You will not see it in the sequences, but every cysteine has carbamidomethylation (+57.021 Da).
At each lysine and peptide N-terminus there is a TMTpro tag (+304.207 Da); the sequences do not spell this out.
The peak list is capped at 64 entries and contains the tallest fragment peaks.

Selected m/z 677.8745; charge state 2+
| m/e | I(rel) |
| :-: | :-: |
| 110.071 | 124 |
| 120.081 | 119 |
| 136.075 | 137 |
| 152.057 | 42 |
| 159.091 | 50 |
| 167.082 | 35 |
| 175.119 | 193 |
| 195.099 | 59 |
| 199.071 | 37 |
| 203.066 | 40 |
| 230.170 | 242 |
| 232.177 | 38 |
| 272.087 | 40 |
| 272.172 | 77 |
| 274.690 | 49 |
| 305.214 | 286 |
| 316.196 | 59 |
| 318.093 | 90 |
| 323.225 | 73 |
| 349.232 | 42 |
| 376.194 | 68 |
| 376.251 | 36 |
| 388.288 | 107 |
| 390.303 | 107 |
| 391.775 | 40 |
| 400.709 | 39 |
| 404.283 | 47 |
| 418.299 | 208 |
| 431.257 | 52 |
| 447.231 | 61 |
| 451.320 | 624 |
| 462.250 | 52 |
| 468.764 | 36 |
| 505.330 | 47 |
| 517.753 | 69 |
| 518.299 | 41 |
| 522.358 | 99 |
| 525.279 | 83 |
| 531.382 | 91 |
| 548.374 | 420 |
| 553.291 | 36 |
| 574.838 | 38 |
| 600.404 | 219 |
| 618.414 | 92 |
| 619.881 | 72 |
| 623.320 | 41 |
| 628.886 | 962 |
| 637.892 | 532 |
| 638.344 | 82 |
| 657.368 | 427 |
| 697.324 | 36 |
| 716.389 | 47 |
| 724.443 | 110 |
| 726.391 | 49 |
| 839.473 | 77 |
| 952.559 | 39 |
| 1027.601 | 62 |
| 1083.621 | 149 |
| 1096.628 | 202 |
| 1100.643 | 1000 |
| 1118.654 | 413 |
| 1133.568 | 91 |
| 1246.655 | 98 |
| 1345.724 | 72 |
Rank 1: LLS[+79.9663]PIASNR
Probability correct: 99%
Elemental formula: C50[13C]7H101N14[15N]2O19P
Monoisotopic mass: 1353.7342 Da
Explained intensity: 30%
Observed mass: 1353.734 Da
Order not fixed by the main ion series: P4-I5, S7-N8
Labelled peaks: 175.119 (y1) | 305.214 (whole tag) | 376.194 (y3) | 390.303 (a1) | 418.299 (b1) | 447.231 (y4) | 531.382 (b2) | 600.404 (b3-H3PO4) | 628.886 (precursor-H3PO4 2+) | 657.368 (y6) | 726.391 (y7-H3PO4) | 839.473 (y8-H3PO4)

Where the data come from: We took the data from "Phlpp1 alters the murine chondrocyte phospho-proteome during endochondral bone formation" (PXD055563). The sample was taken from Mus musculus. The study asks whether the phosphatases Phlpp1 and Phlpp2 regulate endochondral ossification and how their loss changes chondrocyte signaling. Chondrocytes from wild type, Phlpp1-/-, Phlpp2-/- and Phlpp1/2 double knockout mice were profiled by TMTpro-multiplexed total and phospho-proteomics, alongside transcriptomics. Sample conditions: material: chondrocytes; extract: phosphopeptide enriched (Fe-NTA); fraction: 05. Digestion was done with trypsin. MS/MS acquired on Orbitrap Fusion Lumos.